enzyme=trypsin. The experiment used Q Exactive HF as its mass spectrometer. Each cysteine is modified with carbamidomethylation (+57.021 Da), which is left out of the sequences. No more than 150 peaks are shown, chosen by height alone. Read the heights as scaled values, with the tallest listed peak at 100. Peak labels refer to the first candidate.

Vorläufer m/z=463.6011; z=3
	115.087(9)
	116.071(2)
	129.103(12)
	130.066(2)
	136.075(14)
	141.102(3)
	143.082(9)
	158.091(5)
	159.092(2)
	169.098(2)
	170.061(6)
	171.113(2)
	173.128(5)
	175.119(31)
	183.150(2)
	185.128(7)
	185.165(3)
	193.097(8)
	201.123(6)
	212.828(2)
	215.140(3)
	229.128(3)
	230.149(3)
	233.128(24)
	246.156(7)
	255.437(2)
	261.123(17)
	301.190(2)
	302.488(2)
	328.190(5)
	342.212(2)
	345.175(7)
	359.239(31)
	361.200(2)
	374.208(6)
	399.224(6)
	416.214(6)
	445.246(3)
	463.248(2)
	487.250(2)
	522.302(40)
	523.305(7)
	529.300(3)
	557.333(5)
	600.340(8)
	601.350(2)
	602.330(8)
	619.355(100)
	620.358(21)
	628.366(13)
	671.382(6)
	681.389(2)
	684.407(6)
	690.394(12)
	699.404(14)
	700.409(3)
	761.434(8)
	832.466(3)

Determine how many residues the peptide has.
Residues: 13.

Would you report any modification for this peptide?
None.

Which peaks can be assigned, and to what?
175.119 [y1 +R]; 246.156 [y2 +A]; 359.239 [y3 +L]; 522.302 [y4 +Y]; 619.355 [y5 +P]; 690.394 [y6 +A]; 761.434 [y7 +A]; 832.466 [y8 +A]; 230.149 [b2 +TK]; 345.175 [b3 +D]; 557.333 [b5 +LV]; 628.366 [b6 +A]; 699.404 [b7 +A]; 158.091 [y1-NH3]; 229.128 [y2-NH3]; 342.212 [y3-NH3]; 602.330 [y5-NH3]; 681.389 [b7-H2O]; 115.087 [internal-AA-CO]; 141.102 [internal-AP-CO]; 143.082 [internal-AA]; 169.098 [internal-AP]; 171.113 [internal-VA]; 185.128 [internal-LA]; 233.128 [internal-PY-CO]; 261.123 [internal-PY]; 374.208 [internal-PYL]; 399.224 [internal-DLVA]; 445.246 [internal-APYL]; 136.075 [immonium Y]; 523.305 [y4 iso1]; 620.358 [y5 iso1]; 700.409 [b7 iso1]

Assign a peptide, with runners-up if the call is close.
TKDLVAAAPYLAR
Match probability: 98%

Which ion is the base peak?
m/z 619.355 is identified as y5, representing the last 5 residues (PYLAR), charge 1+.